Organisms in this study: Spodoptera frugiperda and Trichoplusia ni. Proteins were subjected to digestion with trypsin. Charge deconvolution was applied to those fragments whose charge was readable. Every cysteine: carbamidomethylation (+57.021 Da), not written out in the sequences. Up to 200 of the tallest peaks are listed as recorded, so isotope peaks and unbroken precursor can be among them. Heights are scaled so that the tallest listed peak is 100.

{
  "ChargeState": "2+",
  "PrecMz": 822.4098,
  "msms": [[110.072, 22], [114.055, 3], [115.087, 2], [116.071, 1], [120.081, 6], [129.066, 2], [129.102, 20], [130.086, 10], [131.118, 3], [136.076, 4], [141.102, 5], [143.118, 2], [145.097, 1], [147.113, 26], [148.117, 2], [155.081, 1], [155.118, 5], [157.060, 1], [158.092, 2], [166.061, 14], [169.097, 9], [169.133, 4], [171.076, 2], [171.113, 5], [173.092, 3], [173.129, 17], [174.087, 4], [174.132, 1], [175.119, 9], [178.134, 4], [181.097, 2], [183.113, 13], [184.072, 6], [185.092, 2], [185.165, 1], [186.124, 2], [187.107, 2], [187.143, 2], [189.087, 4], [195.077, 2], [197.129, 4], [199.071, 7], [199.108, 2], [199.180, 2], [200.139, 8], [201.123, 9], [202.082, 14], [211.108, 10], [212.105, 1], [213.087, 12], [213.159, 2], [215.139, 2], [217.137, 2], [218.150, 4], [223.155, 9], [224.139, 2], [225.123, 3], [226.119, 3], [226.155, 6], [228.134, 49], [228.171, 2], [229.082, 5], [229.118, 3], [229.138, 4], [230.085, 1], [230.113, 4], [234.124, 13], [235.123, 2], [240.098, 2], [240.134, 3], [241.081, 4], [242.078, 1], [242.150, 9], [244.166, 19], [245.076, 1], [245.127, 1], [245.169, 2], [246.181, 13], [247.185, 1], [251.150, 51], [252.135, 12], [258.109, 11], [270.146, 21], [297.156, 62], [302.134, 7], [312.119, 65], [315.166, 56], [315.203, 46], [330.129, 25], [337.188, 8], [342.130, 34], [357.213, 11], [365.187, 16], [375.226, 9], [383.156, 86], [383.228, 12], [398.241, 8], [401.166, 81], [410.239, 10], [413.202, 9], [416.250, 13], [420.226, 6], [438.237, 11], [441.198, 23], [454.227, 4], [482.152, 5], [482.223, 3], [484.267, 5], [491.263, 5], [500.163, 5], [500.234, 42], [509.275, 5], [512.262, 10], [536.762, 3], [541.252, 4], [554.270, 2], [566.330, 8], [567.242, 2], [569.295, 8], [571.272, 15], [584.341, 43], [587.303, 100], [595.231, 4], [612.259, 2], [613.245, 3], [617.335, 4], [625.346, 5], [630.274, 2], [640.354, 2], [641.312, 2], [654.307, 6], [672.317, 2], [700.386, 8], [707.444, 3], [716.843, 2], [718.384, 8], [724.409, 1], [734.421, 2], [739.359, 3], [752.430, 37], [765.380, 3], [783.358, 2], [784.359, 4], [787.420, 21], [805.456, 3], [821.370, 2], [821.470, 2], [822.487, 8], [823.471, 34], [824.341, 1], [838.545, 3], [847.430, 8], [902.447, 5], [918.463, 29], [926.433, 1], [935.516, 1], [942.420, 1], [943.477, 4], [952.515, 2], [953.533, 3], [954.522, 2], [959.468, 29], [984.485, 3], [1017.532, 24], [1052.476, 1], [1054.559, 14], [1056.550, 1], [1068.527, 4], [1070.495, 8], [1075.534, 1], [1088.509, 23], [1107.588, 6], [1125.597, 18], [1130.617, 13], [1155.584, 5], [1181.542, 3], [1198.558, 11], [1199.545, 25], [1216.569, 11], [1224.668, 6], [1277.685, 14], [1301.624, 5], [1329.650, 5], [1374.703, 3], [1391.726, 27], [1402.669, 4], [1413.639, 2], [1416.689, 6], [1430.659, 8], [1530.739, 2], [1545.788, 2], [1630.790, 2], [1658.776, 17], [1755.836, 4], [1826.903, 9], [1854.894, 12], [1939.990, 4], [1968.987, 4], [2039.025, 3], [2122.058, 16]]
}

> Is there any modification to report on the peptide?
Negative.

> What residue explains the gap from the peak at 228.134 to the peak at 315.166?
Difference 87.032, in line with serine (S) (residue mass 87.032).

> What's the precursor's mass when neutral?
Neutral mass: 1642.805 Da; formula: (m/z − 1.00728) × 2.

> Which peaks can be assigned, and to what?
147.11 = y1 +K, 246.18 = y2 +V, 375.23 = y3 +E, 587.30 = y5 +PD, 700.39 = y6 +L, 787.42 = y7 +S, 902.45 = y8 +D, 959.47 = y9 +G, 1088.51 = y10 +E, 1216.57 = y11 +Q, 1329.65 = y12 +I, 1416.69 = y13 +S, 1530.74 = y14 +N, 228.13 = b2 +IN, 315.17 = b3 +S, 129.10 = y1-H2O, 130.09 = y1-NH3, 228.17 = y2-H2O, 357.21 = y3-H2O, 569.30 = y5-H2O, 1070.50 = y10-H2O, 1198.56 = y11-H2O, 1199.55 = y11-NH3, 211.11 = b2-NH3, 297.16 = b3-H2O, 410.24 = b4-H2O, 200.14 = a2, 342.13 = PDE internal, 413.20 = DSLP internal, 441.20 = PDEV internal, 148.12 = y1 13C, 247.19 = y2 13C

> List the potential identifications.
INSIQEGDSLPDEVK (confident)

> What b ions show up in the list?
b2 and b3.